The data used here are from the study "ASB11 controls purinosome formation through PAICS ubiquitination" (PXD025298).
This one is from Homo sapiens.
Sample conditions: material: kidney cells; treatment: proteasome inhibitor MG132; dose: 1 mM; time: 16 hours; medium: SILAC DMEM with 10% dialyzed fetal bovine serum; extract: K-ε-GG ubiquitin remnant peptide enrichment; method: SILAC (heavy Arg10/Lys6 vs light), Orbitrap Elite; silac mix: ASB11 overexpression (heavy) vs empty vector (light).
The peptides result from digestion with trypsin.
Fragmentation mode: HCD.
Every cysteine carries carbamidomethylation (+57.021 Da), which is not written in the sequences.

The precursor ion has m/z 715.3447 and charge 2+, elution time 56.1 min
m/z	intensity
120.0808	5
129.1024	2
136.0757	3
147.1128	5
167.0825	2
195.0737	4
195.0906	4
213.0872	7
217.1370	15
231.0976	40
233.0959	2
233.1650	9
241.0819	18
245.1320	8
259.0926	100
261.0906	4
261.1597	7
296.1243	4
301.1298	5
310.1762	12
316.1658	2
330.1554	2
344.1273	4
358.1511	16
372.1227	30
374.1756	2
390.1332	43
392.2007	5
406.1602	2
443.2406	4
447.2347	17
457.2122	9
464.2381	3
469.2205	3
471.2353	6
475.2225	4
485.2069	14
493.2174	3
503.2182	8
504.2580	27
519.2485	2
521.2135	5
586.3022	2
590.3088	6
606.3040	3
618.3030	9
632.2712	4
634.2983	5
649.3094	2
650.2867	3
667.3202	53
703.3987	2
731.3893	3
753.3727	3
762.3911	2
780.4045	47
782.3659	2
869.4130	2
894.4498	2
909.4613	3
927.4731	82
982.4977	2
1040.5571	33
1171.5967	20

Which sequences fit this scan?
EEMLFIYGHYK - 99%

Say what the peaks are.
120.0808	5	F immonium
129.1024	2	y1-H2O
136.0757	3	Y immonium
147.1128	5	y1
167.0825	2	unassigned
195.0737	4	unassigned
195.0906	4	GH internal
213.0872	7	unassigned
217.1370	15	ML-CO internal
231.0976	40	a2
233.0959	2	EM-CO internal
233.1650	9	LF-CO internal
241.0819	18	b2-H2O
245.1320	8	ML internal
259.0926	100	b2
261.0906	4	EM internal
261.1597	7	LF internal
296.1243	4	unassigned
301.1298	5	HY internal
310.1762	12	y2
316.1658	2	unassigned
330.1554	2	unassigned
344.1273	4	unassigned
358.1511	16	YGH internal
372.1227	30	b3-H2O
374.1756	2	EML internal
390.1332	43	b3
392.2007	5	MLF internal
406.1602	2	unassigned
443.2406	4	unassigned
447.2347	17	y3
457.2122	9	unassigned
464.2381	3	y7^2+
469.2205	3	unassigned
471.2353	6	IYGH internal
475.2225	4	a4
485.2069	14	b4-H2O
493.2174	3	unassigned
503.2182	8	b4
504.2580	27	y4
519.2485	2	unassigned
521.2135	5	YGHY internal
586.3022	2	y9^2+
590.3088	6	unassigned
606.3040	3	unassigned
618.3030	9	unassigned
632.2712	4	b5-H2O
634.2983	5	unassigned
649.3094	2	unassigned
650.2867	3	b5
667.3202	53	y5
703.3987	2	unassigned
731.3893	3	unassigned
753.3727	3	unassigned
762.3911	2	unassigned
780.4045	47	y6
782.3659	2	unassigned
869.4130	2	unassigned
894.4498	2	unassigned
909.4613	3	unassigned
927.4731	82	y7
982.4977	2	unassigned
1040.5571	33	y8
1171.5967	20	y9

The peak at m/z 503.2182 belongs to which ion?
The peak at m/z 503.2182 is b4: the first 4 residues (EEML), charge 1+.

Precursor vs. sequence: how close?
The m/z calculates to 715.3447, so the error is +0.1 ppm.

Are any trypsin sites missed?
Count: 0.

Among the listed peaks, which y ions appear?
y1, y2, y3, y4, y5, y6, y7, y8 and y9.